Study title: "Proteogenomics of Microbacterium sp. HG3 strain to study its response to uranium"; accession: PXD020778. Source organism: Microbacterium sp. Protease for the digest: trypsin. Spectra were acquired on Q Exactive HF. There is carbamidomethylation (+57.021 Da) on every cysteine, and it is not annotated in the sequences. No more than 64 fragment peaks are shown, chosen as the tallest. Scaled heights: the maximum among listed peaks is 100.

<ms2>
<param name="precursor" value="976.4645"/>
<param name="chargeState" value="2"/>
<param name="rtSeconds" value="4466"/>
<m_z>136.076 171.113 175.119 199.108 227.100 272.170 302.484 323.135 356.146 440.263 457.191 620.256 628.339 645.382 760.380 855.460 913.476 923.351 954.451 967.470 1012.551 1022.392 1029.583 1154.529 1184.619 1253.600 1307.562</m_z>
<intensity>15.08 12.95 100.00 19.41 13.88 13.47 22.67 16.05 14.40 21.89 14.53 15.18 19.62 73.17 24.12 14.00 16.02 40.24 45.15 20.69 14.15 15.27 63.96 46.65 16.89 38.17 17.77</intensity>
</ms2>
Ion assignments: 175.119: y1; 645.382: y5; 1029.583: y9; 199.108: b2; 457.191: b4; 620.256: b5; 923.351: b8; 1307.562: b12; 913.476: y8-NH3; 1012.551: y9-NH3; 1184.619: y11-NH3; 171.113: a2; 967.470: precursor-H2O++; 356.146: int PEE; 136.076: imm Y
Candidate: TPEEYMGDVIGDLNSRR
ID confidence: 90%
Formula: C81H130N24O30S
Calculated monoisotopic mass: 1950.9105 Da
Error: +2.0 ppm
Intensity explained: 61%
Bond coverage: 6 of 16
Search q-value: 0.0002
Order not shown by the fragments: T1-P2, M6-D8, V9-D12, L13-R16